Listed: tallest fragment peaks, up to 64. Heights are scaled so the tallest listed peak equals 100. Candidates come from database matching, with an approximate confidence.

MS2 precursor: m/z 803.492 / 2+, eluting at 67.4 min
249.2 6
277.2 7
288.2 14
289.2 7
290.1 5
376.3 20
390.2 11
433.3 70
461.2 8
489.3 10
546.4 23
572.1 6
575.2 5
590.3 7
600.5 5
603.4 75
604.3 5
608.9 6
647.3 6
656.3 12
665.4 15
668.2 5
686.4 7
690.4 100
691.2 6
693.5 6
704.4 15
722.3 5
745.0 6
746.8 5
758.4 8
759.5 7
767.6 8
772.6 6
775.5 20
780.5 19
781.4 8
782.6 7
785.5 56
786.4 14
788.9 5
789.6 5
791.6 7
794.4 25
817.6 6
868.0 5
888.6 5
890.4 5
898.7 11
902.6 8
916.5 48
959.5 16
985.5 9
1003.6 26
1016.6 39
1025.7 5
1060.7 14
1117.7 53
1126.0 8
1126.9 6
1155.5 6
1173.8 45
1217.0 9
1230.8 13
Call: YILVTGGVISGIGK[TMT6plex]
Confidence in the match: secure
Close rivals: none
Mods: a TMT 6/10/11-plex tag on K14; Molecular formula: C72[13C]4H129N16[15N]O20; Calculated monoisotopic mass: 1604.9704 Da; Measured neutral mass: 1604.969 Da; Stretches of unproven order: Y1-I2, V8-I9
Identified fragments:
249.2 6 a2
277.2 7 b2
288.2 14 ?
289.2 7 ?
290.1 5 ?
376.3 20 y1
390.2 11 b3
433.3 70 y2
461.2 8 a4
489.3 10 b4
546.4 23 y3
572.1 6 ?
575.2 5 ?
590.3 7 b5
600.5 5 ?
603.4 75 y4
604.3 5 y4 isotope
608.9 6 y11^2+
647.3 6 b6
656.3 12 ?
665.4 15 y12^2+
668.2 5 ?
686.4 7 b7-H2O
690.4 100 y5
691.2 6 y5 isotope
693.5 6 ?
704.4 15 b7
722.3 5 ?
745.0 6 ?
746.8 5 ?
758.4 8 ?
759.5 7 ?
767.6 8 ?
772.6 6 ?
775.5 20 a8
780.5 19 ?
781.4 8 ?
782.6 7 ?
785.5 56 b8-H2O or y6-H2O
786.4 14 ?
788.9 5 ?
789.6 5 ?
791.6 7 ?
794.4 25 precursor-H2O^2+
817.6 6 ?
868.0 5 ?
888.6 5 a9
890.4 5 ?
898.7 11 b9-H2O
902.6 8 y7
916.5 48 b9
959.5 16 y8
985.5 9 b10-H2O
1003.6 26 b10
1016.6 39 y9
1025.7 5 ?
1060.7 14 b11
1117.7 53 y10
1126.0 8 ?
1126.9 6 ?
1155.5 6 ?
1173.8 45 b12
1217.0 9 ?
1230.8 13 b13

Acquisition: The study's record names Homo sapiens and Mus musculus. Sample conditions: material: sorted blood reticulocytes; method: TMT multiplexed, SPS-MS3 with FAIMS; fraction: BPRP fraction 03. The proteins underwent trypsin digestion. The fragmentation method was CID. The fragment scans are low resolution (about ±0.5 m/z).